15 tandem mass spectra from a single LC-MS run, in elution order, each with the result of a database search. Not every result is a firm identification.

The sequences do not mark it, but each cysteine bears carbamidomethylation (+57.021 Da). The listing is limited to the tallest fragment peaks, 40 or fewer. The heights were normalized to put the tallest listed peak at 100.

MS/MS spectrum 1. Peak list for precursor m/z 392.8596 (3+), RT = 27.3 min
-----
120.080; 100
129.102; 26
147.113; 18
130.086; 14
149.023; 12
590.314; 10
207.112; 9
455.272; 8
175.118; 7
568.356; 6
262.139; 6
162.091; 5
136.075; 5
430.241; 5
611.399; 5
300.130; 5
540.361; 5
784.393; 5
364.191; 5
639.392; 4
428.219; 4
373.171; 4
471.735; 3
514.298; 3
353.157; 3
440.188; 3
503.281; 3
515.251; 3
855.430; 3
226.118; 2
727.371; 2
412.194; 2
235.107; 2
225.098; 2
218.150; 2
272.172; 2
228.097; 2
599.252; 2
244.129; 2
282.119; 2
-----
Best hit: FSSAGHSLQDK (prob. 99%)
Annotation:
120.080	Imm-F
129.102	y(1)-H2O
147.113	y(1)
130.086	y(1)-NH3
590.314	y(5)
207.112	a(2)
262.139	y(2)
784.393	y(7)
364.191	y(6)++
428.219	y(8)++
373.171	y(3)-NH3
471.735	y(9)++
353.157	int(SAGH)
503.281	y(4)
515.251	y(10)++
855.430	y(8)
727.371	y(6)
235.107	b(2)
225.098	int(HS)
244.129	y(2)-H2O
282.119	int(GHS)

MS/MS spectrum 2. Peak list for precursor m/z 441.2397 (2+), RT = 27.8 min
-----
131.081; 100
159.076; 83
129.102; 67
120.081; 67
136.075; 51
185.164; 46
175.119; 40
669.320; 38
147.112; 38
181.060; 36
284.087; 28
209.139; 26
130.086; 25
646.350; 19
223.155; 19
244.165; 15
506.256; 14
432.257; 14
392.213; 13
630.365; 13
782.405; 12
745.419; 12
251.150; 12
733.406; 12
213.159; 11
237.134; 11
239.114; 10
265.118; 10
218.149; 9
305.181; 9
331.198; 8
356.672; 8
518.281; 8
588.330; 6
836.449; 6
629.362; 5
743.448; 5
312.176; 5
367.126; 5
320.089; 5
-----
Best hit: VLYNSSAK (prob. 99%)
Annotation:
129.102	y(1)-H2O
136.075	Imm-Y
185.164	a(2)
669.320	y(6)
147.112	y(1)
130.086	y(1)-NH3
506.256	y(5)
392.213	y(4)
782.405	y(7)
213.159	b(2)
218.149	y(2)
305.181	y(3)

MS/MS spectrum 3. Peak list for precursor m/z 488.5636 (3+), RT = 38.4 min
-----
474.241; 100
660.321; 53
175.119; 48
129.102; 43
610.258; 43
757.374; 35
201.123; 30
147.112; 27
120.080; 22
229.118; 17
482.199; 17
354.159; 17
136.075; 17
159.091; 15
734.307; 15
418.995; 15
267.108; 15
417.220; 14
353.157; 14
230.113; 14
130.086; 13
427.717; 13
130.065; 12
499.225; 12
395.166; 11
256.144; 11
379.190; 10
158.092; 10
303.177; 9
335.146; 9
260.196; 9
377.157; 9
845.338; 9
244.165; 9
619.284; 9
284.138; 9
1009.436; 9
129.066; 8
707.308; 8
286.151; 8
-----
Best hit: SQHEQPPWGGGQR (prob. 99%)
Annotation:
474.241	y(5)
660.321	y(6)
175.119	y(1)
610.258	b(5)
757.374	y(7)
482.199	b(4)
354.159	b(6)++
159.091	Imm-W
267.108	int(HE)
417.220	y(4)
353.157	b(3)
427.717	y(8)++
395.166	int(QHE)
256.144	int(PW-CO)
379.190	y(7)++
158.092	y(1)-NH3
303.177	y(2)
335.146	b(3)-H2O
377.157	int(QHE-H2O)
284.138	int(PW)
707.308	b(6)
286.151	y(2)-NH3

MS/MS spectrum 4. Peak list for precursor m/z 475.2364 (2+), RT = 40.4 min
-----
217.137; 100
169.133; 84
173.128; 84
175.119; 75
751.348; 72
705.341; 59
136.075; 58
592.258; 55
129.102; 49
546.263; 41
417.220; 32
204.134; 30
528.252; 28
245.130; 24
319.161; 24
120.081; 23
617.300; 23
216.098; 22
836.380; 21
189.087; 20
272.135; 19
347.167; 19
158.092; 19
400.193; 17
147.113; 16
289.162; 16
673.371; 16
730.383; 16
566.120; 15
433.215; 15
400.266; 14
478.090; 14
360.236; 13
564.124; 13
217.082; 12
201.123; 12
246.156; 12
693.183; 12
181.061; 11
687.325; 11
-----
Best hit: IMIGSEDGK (prob. 99%)
Annotation:
217.137	a(2)
705.341	y(7)
592.258	y(6)
129.102	y(1)-H2O
204.134	y(2)
245.130	b(2)
319.161	y(3)
836.380	y(8)
147.113	y(1)
687.325	y(7)-H2O

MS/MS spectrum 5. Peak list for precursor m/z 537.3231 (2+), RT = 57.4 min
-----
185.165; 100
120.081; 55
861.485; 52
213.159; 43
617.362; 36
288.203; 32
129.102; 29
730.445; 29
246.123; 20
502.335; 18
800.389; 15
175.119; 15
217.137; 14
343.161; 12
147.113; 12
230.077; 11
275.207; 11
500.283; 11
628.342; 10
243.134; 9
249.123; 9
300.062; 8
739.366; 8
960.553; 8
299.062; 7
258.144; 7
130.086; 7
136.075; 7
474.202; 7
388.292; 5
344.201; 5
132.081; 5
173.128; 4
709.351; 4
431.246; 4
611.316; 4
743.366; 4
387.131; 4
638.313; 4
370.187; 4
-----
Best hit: LVMLN(+0.98)NLKK (prob. 98%)
Annotation:
185.165	a(2)
861.485	y(7)
213.159	b(2)
617.362	y(5)
129.102	y(1)-H2O
730.445	y(6)
502.335	y(4)
343.161	int(LN(+0.98)N)
147.113	y(1)
230.077	int(N(+0.98)N)
275.207	y(2)
960.553	y(8)
130.086	y(1)-NH3
474.202	int(MLN(+0.98)N)
388.292	y(3)
344.201	b(3)
431.246	y(7)++

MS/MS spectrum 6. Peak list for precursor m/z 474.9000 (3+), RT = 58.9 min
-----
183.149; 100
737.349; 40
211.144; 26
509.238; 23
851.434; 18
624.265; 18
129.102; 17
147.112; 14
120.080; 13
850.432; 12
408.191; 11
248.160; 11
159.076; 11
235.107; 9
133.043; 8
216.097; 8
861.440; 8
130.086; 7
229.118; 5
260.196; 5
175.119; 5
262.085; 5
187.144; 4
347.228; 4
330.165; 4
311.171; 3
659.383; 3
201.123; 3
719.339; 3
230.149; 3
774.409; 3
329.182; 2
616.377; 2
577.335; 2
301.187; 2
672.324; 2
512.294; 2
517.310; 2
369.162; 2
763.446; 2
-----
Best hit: DAIDFSDNEIRK (prob. 85%)
Annotation:
129.102	y(1)-H2O
147.112	y(1)
120.080	Imm-F
159.076	a(2)
861.440	y(7)
130.086	y(1)-NH3
659.383	y(5)
774.409	y(6)

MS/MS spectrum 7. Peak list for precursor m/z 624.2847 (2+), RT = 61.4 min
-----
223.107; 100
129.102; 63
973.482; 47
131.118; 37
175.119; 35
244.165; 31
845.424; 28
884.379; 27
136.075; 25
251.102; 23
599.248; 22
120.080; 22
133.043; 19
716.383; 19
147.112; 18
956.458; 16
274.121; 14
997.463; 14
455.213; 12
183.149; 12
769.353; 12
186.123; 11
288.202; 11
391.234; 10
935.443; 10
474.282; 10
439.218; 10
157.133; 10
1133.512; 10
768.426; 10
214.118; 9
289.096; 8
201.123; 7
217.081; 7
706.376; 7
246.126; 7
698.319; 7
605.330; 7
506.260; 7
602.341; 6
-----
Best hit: SYIDAVCYEK (prob. 99%)
Annotation:
223.107	a(2)
129.102	y(1)-H2O
884.379	y(7)
136.075	Imm-Y
251.102	b(2)
599.248	y(4)
133.043	Imm-C(cam)
147.112	y(1)
997.463	y(8)
769.353	y(6)
439.218	y(3)
698.319	y(5)

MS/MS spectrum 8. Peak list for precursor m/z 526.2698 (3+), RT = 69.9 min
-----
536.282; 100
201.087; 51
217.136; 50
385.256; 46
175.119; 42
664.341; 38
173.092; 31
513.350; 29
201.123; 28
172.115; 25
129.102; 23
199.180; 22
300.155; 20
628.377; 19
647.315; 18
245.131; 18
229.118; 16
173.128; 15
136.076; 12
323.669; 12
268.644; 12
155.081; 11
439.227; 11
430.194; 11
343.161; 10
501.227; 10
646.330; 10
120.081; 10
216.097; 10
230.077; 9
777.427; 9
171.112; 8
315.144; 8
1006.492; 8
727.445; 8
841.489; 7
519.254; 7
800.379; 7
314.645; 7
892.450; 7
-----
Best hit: AEVASLNDIQPTYR (prob. 99%)
Annotation:
536.282	y(4)
201.087	b(2)
175.119	y(1)
664.341	y(5)
173.092	a(2)
201.123	int(SL)
300.155	b(3)
647.315	y(5)-NH3
229.118	int(EV)
173.128	int(SL-CO)
136.076	Imm-Y
323.669	y(5)-H2O++
268.644	y(4)++
439.227	y(3)
430.194	int(SLND)
343.161	int(LND)
646.330	y(5)-H2O
230.077	int(ND)
777.427	y(6)
171.112	int(VA)
1006.492	y(8)
519.254	y(4)-NH3
800.379	b(8)
892.450	y(7)

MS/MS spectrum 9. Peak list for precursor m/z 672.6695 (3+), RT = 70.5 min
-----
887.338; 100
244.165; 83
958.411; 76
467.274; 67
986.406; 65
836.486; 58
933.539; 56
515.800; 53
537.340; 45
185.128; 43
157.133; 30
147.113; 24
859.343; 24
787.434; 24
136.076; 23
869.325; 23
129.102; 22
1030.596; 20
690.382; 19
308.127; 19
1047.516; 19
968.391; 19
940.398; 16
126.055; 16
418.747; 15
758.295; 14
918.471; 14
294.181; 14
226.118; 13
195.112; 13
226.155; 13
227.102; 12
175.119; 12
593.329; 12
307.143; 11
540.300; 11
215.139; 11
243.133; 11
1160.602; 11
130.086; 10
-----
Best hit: EGPEPPEEVPPPTTPPVPK and a sodium ion in place of a proton (+21.982 Da), position not fixed by the fragments (prob. 40%)
Annotation:
887.338	b(8)
244.165	y(2)
958.411	a(9)
467.274	y(9)++
986.406	b(9)
836.486	y(8)
933.539	y(9)
515.800	y(10)++
537.340	y(5)
147.113	y(1)
859.343	a(8)
869.325	b(8)-H2O
129.102	y(1)-H2O
1030.596	y(10)
968.391	b(9)-H2O
418.747	y(8)++
758.295	b(7)
294.181	int(VPP)
195.112	int(PP)
226.155	y(2)-H2O
227.102	int(PE)
593.329	int(PTTPPV)
130.086	y(1)-NH3

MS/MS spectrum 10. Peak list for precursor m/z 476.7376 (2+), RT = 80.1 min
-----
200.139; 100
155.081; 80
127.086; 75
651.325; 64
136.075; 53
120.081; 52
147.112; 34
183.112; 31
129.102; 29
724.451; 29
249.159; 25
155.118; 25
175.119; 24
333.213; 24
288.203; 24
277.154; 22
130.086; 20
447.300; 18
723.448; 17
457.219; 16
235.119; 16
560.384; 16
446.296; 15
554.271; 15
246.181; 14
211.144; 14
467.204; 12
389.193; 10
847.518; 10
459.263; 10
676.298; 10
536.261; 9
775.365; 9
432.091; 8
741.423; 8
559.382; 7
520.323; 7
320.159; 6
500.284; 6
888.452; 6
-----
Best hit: GPFPPHGPF (prob. 99%)
Annotation:
155.081	b(2)
127.086	a(2)
651.325	y(6)
120.081	Imm-F
457.219	y(4)
554.271	y(5)
389.193	int(PPHG)
320.159	y(3)

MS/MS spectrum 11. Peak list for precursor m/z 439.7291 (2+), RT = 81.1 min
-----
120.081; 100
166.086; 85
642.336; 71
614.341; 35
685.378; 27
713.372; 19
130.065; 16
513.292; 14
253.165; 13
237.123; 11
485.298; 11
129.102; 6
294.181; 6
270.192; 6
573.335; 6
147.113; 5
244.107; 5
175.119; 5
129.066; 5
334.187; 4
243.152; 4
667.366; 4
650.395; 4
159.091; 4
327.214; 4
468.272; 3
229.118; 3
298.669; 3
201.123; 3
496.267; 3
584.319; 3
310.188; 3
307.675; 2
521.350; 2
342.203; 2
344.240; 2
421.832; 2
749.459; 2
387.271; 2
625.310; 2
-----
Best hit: LRGWEAF (prob. 98%)
Annotation:
120.081	Imm-F
166.086	y(1)
642.336	b(5)
614.341	a(5)
685.378	a(6)
713.372	b(6)
513.292	b(4)
253.165	b(2)-NH3
237.123	y(2)
485.298	a(4)
270.192	b(2)
244.107	int(GW)
159.091	Imm-W
327.214	b(3)
496.267	b(4)-NH3
310.188	b(3)-NH3
625.310	b(5)-NH3

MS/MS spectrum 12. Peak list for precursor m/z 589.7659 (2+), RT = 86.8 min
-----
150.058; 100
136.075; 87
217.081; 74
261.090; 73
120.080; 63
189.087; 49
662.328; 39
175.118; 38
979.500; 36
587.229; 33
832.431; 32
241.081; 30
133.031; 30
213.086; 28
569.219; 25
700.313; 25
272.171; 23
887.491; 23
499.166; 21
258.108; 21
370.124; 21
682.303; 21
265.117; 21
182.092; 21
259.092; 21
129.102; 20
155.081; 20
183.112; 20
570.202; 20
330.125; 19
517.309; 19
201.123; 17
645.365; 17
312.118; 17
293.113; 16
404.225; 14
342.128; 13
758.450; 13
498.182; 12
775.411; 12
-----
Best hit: QEEEALLSEM (prob. 90%)
Annotation:
150.058	y(1)
261.090	y(2)-H2O
587.229	b(5)
241.081	b(2)-NH3
569.219	b(5)-H2O
700.313	b(6)
499.166	b(4)-NH3
258.108	b(2)
370.124	b(3)-NH3
682.303	b(6)-H2O
570.202	b(5)-NH3
498.182	b(4)-H2O

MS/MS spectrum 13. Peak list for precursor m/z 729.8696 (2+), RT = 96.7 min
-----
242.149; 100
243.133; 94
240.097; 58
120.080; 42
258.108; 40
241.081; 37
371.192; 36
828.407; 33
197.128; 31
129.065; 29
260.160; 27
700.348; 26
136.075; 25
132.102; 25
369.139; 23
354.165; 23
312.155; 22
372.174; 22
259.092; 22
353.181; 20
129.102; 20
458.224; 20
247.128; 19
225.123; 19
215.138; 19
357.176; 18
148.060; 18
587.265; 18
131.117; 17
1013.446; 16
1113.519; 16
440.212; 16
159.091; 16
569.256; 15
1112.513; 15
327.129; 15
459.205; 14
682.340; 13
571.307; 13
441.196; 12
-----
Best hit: LQDTLEQIEEQL (prob. 99%)
Annotation:
242.149	b(2)
243.133	y(2)-NH3
240.097	int(EQ-H2O)
258.108	int(EQ)
241.081	int(EE-H2O)
371.192	y(3)-H2O
828.407	b(7)
197.128	int(TL-H2O)
260.160	y(2)
700.348	b(6)
132.102	y(1)
372.174	y(3)-NH3
259.092	int(EE)
458.224	b(4)
225.123	b(2)-NH3
215.138	int(TL)
357.176	b(3)
440.212	b(4)-H2O
459.205	int(DTLE)
682.340	b(6)-H2O
571.307	b(5)
441.196	b(4)-NH3

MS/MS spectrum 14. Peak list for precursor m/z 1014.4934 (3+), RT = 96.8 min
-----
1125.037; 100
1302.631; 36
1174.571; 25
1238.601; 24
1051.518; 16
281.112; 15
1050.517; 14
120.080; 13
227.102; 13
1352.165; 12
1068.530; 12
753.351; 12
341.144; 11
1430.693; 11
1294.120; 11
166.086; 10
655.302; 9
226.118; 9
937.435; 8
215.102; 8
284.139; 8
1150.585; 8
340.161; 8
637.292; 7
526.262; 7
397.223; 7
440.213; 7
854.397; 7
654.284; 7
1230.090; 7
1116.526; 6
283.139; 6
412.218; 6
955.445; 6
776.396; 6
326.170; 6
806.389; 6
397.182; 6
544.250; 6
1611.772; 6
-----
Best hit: ESVNSHVTTLGPQNFPANDKEPWLVDF (prob. 90%)
Annotation:
1051.518	b(10)-H2O M+1
281.112	y(2)
1050.517	b(10)-H2O
120.080	Imm-F
227.102	int(EP)
1068.530	b(10)
753.351	b(7)
1430.693	y(12)
166.086	y(1)
655.302	int(PANDKE)
226.118	int(PQ)
937.435	b(9)-H2O
215.102	int(VD)
284.139	int(PW)
340.161	int(PQN)
526.262	int(EPWL)
397.223	int(PWL)
854.397	b(8)
654.284	b(6)
283.139	int(GPQ)
955.445	b(9)
776.396	y(6)
806.389	b(15)++
397.182	int(GPQN)
1611.772	b(15)

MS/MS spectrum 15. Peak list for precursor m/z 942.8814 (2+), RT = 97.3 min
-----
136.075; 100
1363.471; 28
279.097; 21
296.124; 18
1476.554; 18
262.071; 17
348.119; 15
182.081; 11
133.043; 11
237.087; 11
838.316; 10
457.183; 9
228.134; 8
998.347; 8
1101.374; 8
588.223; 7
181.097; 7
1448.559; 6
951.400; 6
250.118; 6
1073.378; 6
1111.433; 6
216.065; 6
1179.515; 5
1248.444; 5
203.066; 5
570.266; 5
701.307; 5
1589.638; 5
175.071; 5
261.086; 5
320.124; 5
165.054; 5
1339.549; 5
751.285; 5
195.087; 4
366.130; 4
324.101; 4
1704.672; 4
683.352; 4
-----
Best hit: DSYCSYMGHFDLLNY (prob. 99%)
Annotation:
136.075	Imm-Y
1363.471	b(11)
279.097	y(2)-NH3
296.124	y(2)
1476.554	b(12)
348.119	b(3)-H2O
182.081	y(1)
133.043	Imm-C(cam)
457.183	int(GHFD)
228.134	int(LN)
1101.374	b(9)
1448.559	a(12)
1073.378	a(9)
1248.444	b(10)
203.066	b(2)
1589.638	b(13)
175.071	a(2)
195.087	int(GH)
366.130	b(3)
324.101	int(YC)

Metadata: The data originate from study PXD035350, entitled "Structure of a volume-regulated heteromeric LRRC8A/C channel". The study covers Homo sapiens and Mus musculus. Proteolytic enzyme: trypsin. Instrument: Orbitrap Exploris 480.